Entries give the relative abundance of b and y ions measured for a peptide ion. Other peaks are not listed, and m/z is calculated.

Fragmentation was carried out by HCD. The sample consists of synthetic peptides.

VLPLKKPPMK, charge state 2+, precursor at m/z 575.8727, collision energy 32
<peaks>
147.113;4 <y1+>
213.160;8 <b2+>
278.153;1 <y2+>
310.213;1 <b3+>
364.728;1 <y6++>
375.206;1 <y3+>
421.270;3 <y7++>
423.297;1 <b4+>
469.796;100 <y8++>
472.259;20 <y4+>
526.338;7 <y9++>
600.354;6 <y5+>
679.487;1 <b6+>
728.449;11 <y6+>
841.533;5 <y7+>
938.586;21 <y8+>
1004.633;1 <b9+>
</peaks>

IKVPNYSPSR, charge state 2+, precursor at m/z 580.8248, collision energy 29
<peaks>
175.119;2 <y1+>
242.186;27 <b2+>
341.255;28 <b3+>
359.204;1 <y3+>
410.701;14 <y7++>
446.236;4 <y4+>
460.235;10 <y8++>
524.283;6 <y9++>
609.299;2 <y5+>
723.342;3 <y6+>
820.395;100 <y7+>
919.463;35 <y8+>
</peaks>

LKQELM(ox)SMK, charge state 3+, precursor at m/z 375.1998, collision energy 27
<peaks>
147.113;50 <y1+>
242.186;18 <b2+>
250.147;9 <b4++>
256.614;4 <y4++>
278.153;22 <y2+>
306.689;6 <b5++>
313.156;4 <y5++>
365.185;54 <y3+>
370.245;16 <b3+>
499.287;49 <b4+>
505.754;66 <y8++>
512.221;100 <y4+>
612.372;14 <b5+>
625.305;16 <y5+>
754.347;12 <y6+>
882.406;13 <y7+>
</peaks>

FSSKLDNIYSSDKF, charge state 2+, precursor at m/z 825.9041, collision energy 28
<peaks>
166.086;6 <y1+>
235.108;14 <b2+>
294.181;69 <y2+>
409.208;23 <y3+>
450.235;25 <b4+>
496.240;37 <y4+>
563.319;46 <b5+>
583.272;77 <y5+>
665.338;32 <y11++>
678.346;48 <b6+>
708.854;90 <y12++>
743.365;41 <b13++>
746.336;83 <y6+>
752.370;100 <y13++>
792.389;28 <b7+>
859.420;23 <y7+>
905.473;72 <b8+>
973.463;42 <y8+>
1068.536;41 <b9+>
1088.490;80 <y9+>
1155.568;19 <b10+>
1201.573;97 <y10+>
1242.600;14 <b11+>
1329.668;9 <y11+>
1357.627;51 <b12+>
1416.701;21 <y12+>
1503.733;6 <y13+>
</peaks>